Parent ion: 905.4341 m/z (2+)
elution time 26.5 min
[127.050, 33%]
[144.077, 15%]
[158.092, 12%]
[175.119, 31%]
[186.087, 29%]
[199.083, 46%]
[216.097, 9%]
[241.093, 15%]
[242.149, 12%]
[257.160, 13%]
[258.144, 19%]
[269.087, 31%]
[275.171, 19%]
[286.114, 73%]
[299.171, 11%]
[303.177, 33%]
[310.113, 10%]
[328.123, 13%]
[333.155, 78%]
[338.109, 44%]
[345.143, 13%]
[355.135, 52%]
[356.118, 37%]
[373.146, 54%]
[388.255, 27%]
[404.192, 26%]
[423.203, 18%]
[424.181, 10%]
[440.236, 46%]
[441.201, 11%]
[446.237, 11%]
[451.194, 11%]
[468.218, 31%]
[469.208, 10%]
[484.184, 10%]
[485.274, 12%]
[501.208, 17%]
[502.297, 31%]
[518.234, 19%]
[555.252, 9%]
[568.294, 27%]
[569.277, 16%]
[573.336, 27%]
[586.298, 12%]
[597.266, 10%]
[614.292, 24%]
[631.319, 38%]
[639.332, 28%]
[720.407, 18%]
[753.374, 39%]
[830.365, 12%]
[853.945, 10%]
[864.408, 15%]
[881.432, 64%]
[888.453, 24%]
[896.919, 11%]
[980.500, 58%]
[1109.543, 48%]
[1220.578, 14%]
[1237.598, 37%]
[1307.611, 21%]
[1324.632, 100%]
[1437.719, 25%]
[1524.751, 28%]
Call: (+57.02)-NNSLSQEVQNAQHQR
Confidence in the match: 0.65
Neutral mass: 1808.854 Da
Identified fragments: 1324.632 y11; 286.114 b2; 881.432 y7; 980.500 y8; 373.146 b3; 355.135 b3-H2O; 1109.543 y9; 440.236 y3; 753.374 y6; 1237.598 y10; 356.118 b3-NH3; 303.177 y2; 269.087 b2-NH3; 175.119 y1; 468.218 b4-H2O; 186.087 internal-NA; 1524.751 y13; 639.332 y5; 568.294 y4; 1437.719 y12; 1307.611 y11-NH3; 144.077 a1; 864.408 y7-NH3; 1220.578 y10-NH3; 345.143 internal-SQE; 158.092 y1-NH3; 830.365 b7; 896.919 precursor-NH3 2+; 469.208 b4-NH3; 216.097 internal-SQ; 555.252 b5-H2O

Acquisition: Source species: Escherichia coli. Digest: trypsin. MS2 spectra: HCD, acquired on Q Exactive.